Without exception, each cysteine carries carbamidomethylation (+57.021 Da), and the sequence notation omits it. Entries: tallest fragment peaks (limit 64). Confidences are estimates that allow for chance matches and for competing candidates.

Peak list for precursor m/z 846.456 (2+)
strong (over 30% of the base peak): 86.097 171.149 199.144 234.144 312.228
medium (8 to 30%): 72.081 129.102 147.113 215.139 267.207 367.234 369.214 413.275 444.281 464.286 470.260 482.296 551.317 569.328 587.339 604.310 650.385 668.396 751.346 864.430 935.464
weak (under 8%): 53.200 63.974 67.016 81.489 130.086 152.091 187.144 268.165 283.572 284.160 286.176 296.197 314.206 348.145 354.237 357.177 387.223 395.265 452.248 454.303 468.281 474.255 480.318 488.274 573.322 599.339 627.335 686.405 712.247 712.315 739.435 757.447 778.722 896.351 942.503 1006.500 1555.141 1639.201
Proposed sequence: VVITSSVAAIM[Oxidation]CPISK
Est. probability: 99%
Mods: oxidation on M11; Molecular formula: C73H130N18O23S2; Intensity explained: 74%; Species: Cryptococcus neoformans
What each peak is: 199.144 -> b2 | 234.144 -> y2 | 312.228 -> b3 | 86.097 -> imm L/I | 171.149 -> a2 | 413.275 -> b4 | 444.281 -> y4 | 569.328 -> b6-H2O | 604.310 -> y5 | 751.346 -> y6 | 147.113 -> y1 | 668.396 -> b7-H2O | 72.081 -> imm V | 482.296 -> b5-H2O | 215.139 -> int(IT) | 129.102 -> y1-H2O | 587.339 -> b6 | 864.430 -> y7 | 935.464 -> y8 | 757.447 -> b8 | 395.265 -> b4-H2O | 1006.500 -> y9 | 314.206 -> int(VIT) | 130.086 -> y1-NH3 | 686.405 -> b7 | 187.144 -> int(IT-CO) | 296.197 -> int(VIT-H2O) | 942.503 -> y9-CH4SO | 739.435 -> b8-H2O

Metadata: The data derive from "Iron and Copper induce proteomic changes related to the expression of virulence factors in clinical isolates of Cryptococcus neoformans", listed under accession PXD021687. Sample: Cryptococcus neoformans VNI. The sample: strain: clinical isolate 2807 (VNI); material: cytoplasmic protein extract of yeast cells; medium: minimal medium. The proteins underwent trypsin digestion. These spectra were measured on Q Exactive HF.